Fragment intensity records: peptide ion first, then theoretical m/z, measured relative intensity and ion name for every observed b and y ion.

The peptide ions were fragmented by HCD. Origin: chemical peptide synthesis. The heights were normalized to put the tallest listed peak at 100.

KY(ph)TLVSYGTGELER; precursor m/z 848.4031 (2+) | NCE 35
175.1190 | 19 <y1>
372.1319 | 20 <b2>
417.2456 | 8 <y3>
473.1796 | 11 <b3>
586.2637 | 9 <b4>
603.3097 | 4 <y5>
685.3320 | 9 <b5>
704.3574 | 2 <y6>
761.3788 | 24 <y7>
924.4421 | 28 <y8>
1011.4742 | 100 <y9>
1110.5426 | 46 <y10>
1223.6266 | 18 <y11>
1324.6743 | 31 <y12>
1567.7040 | 4 <y13>

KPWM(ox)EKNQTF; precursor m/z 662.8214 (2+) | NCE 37
166.0863 | 72 <y1>
226.1550 | 100 <b2>
267.1339 | 60 <y2>
412.2343 | 49 <b3>
465.7287 | 28 <b7++>
529.7581 | 10 <b8++>
559.2697 | 13 <b4>
580.2819 | 10 <b9++>
598.7739 | 12 <y9++>
637.3304 | 23 <y5>
688.3123 | 62 <b5>
766.3730 | 14 <y6>
816.4073 | 23 <b6>
913.4084 | 28 <y7>
930.4502 | 21 <b7>
1058.5088 | 7 <b8>
1099.4877 | 9 <y8>
1196.5405 | 8 <y9>

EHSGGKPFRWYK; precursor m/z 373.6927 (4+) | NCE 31
147.1128 | 19 <y1>
267.1088 | 20 <b2>
299.4974 | 22 <y6+++>
310.1761 | 6 <y2>
354.1408 | 2 <b3>
380.2101 | 7 <y9+++>
400.2161 | 22 <y5++>
409.2207 | 9 <y10+++>
448.7425 | 100 <y6++>
454.9070 | 4 <y11+++>
468.1837 | 6 <b5>
496.2554 | 4 <y3>
512.7900 | 1 <y7++>
541.3007 | 2 <y8++>
569.8115 | 7 <y9++>
613.3275 | 3 <y10++>
652.3566 | 9 <y4>
673.3254 | 1 <b11++>
799.4250 | 27 <y5>
896.4777 | 10 <y6>

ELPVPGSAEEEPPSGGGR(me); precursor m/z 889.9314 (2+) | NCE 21
243.1339 | 2 <b2>
340.1867 | 6 <b3>
439.2551 | 14 <b4>
641.3365 | 19 <y7>
670.8075 | 100 <y14++>
751.3985 | 1 <b8>
768.8681 | 69 <y16++>
770.3792 | 3 <y8>
825.4101 | 1 <y17++>
880.4411 | 2 <b9>
899.4218 | 2 <y9>
1009.4836 | 1 <b10>
1028.4644 | 3 <y10>
1099.5015 | 3 <y11>
1138.5262 | 7 <b11>
1186.5334 | 1 <y12>
1243.5549 | 1 <y13>
1340.6077 | 38 <y14>

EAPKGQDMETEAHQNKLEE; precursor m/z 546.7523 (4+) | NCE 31
148.0604 | 26 <y1>
201.0870 | 11 <b2>
277.1030 | 12 <y2>
298.1397 | 1 <b3>
390.1871 | 6 <y3>
400.1948 | 3 <y10+++>
443.2090 | 1 <y11+++>
449.2249 | 13 <y7++>
484.7434 | 31 <y8++>
486.8892 | 2 <y12+++>
518.2820 | 6 <y4>
549.2647 | 15 <y9++>
599.7886 | 100 <y10++>
629.6232 | 12 <y16+++>
632.3250 | 11 <y5>
661.9741 | 62 <y17+++>
664.3099 | 72 <y11++>
685.6531 | 4 <y18+++>
726.3417 | 6 <b7>
729.8301 | 12 <y12++>
760.3835 | 12 <y6>
787.3436 | 10 <y13++>
879.8836 | 12 <y15++>
897.4424 | 9 <y7>
968.4796 | 6 <y8>
1198.5698 | 1 <y10>

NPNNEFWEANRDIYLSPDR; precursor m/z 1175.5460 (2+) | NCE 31
175.1190 | 100 <y1>
474.2307 | 29 <y4>
863.4622 | 57 <y7>
891.4339 | 29 <y14++>
1069.9982 | 57 <y17++>
1487.6299 | 43 <b12>

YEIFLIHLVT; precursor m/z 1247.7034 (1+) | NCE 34
293.1132 | 96 <b2>
406.1973 | 100 <b3>
469.2769 | 50 <y4>
553.2657 | 89 <b4>
582.3610 | 6 <y5>
666.3497 | 75 <b5>
695.4450 | 2 <y6>
779.4338 | 29 <b6>
842.5134 | 3 <y7>
916.4927 | 73 <b7>
1029.5768 | 33 <b8>
1128.6451 | 11 <b9>

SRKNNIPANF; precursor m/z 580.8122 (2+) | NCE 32
166.0863 | 8 <y1>
244.1404 | 1 <b2>
280.1292 | 32 <y2>
300.6642 | 1 <b5++>
351.1663 | 5 <y3>
357.2063 | 9 <b6++>
372.2354 | 2 <b3>
405.7327 | 7 <b7++>
441.2512 | 13 <b8++>
448.2191 | 61 <y4>
486.2783 | 2 <b4>
498.2727 | 15 <b9++>
561.3031 | 2 <y5>
600.3212 | 24 <b5>
713.4053 | 100 <b6>
810.4581 | 5 <b7>
881.4952 | 32 <b8>
917.4839 | 1 <y8>
995.5381 | 10 <b9>

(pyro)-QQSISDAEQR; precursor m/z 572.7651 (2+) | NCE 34
175.1190 | 19 <y1>
240.0979 | 24 <b2>
303.1775 | 15 <y2>
327.1299 | 28 <b3>
432.2201 | 8 <y3>
440.2140 | 3 <b4>
503.2572 | 25 <y4>
527.2460 | 3 <b5>
618.2842 | 21 <y5>
705.3162 | 100 <y6>
818.4003 | 7 <y7>
905.4323 | 10 <y8>

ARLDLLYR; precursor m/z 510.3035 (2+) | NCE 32
175.1190 | 88 <y1>
228.1455 | 22 <b2>
338.1823 | 17 <y2>
451.2664 | 20 <y3>
456.2565 | 97 <b4>
564.3504 | 100 <y4>
569.3406 | 55 <b5>
679.3774 | 59 <y5>
682.4246 | 98 <b6>
792.4614 | 100 <y6>
845.4880 | 36 <b7>